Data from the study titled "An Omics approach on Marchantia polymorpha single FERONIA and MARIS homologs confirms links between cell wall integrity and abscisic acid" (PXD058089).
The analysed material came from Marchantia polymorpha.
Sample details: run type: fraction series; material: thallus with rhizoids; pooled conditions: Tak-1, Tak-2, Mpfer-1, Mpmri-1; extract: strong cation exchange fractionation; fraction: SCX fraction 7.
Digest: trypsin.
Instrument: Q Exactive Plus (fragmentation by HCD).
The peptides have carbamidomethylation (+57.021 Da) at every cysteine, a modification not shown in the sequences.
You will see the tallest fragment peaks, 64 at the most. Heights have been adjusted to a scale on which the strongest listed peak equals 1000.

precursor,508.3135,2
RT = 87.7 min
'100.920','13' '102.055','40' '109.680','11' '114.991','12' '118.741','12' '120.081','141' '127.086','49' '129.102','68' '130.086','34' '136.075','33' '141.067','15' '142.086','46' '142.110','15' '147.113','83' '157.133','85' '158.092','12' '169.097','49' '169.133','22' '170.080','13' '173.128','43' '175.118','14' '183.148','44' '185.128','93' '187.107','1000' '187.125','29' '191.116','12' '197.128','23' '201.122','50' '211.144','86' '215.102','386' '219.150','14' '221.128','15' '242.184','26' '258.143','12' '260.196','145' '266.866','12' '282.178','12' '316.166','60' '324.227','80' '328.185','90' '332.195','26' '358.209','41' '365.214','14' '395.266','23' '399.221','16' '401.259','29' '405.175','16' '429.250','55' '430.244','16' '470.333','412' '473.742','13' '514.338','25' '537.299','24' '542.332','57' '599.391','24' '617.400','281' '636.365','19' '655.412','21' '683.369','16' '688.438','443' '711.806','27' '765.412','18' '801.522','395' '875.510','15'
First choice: DVIAFPILK
Certainty: confident, 99%
PTMs: none | Chemical formula: C50H82N10O12 | Precursor mass error: +1.1 ppm | Intensity explained: 81% | Bond coverage: 6 of 8 | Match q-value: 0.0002 | Source protein: Lysine--tRNA ligase (AXG93_2852s1540, A0A176WLD0)
Peak identities:
ion	m/z
y(1)	147.113
y(2)	260.196
y(4)	470.333
y(5)	617.400
y(6)	688.438
y(7)	801.522
b(2)	215.102
b(3)	328.185
b(4)	399.221
y(1)-H2O	129.102
y(1)-NH3	130.086
y(2)-H2O	242.184
a(2)	187.107
IA-CO internal	157.133
PI-CO internal	183.148
IA internal	185.128
PI internal	211.144
AFP internal	316.166
PIL internal	324.227
IAF internal	332.195
FPI internal	358.209
IAFP internal	429.250
Imm-F	120.081
Probably mixed in: SLAPVYEEVATAFK, charge 3, m/z 508.94; its peaks: b(2) 201.122, y(3) 365.214, y(5) 537.299, y(6) 636.365, y(7) 765.412